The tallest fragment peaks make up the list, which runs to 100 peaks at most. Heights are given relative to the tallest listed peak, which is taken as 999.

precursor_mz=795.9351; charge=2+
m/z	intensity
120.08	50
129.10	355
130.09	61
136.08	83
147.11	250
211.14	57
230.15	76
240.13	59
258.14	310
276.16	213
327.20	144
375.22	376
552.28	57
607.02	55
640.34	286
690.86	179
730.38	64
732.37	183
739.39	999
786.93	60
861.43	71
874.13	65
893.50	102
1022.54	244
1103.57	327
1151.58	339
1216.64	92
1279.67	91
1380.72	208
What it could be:
- IPTKEEYLEIVEK, probability 99%
Theoretical neutral mass: 1589.8552 Da
Matched intensity: 92%
Protein match: Aconitate hydratase B (acnB, B9L6J0)
Protein positions: 820-832
What each peak is: 129.10 -> y1-H2O, 130.09 -> y1-NH3, 136.08 -> immonium Y, 147.11 -> y1, 211.14 -> b2, 230.15 -> internal TK, 258.14 -> y2-H2O, 276.16 -> y2, 327.20 -> internal PTK, 375.22 -> y3, 552.28 -> b9²⁺, 640.34 -> y10²⁺, 690.86 -> y11²⁺, 730.38 -> y12-H2O²⁺, 739.39 -> y12²⁺, 786.93 -> precursor-H2O²⁺, 861.43 -> b7, 893.50 -> y7, 1022.54 -> y8, 1103.57 -> b9, 1151.58 -> y9, 1216.64 -> b10, 1279.67 -> y10, 1380.72 -> y11

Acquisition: In terms of species, the sample is from Nautilia sp. PV-1. Conditions of this sample: strain: PV-1; material: cells; genome: NZ_CP026530. The proteins were cleaved with trypsin. The data come from Q Exactive HF.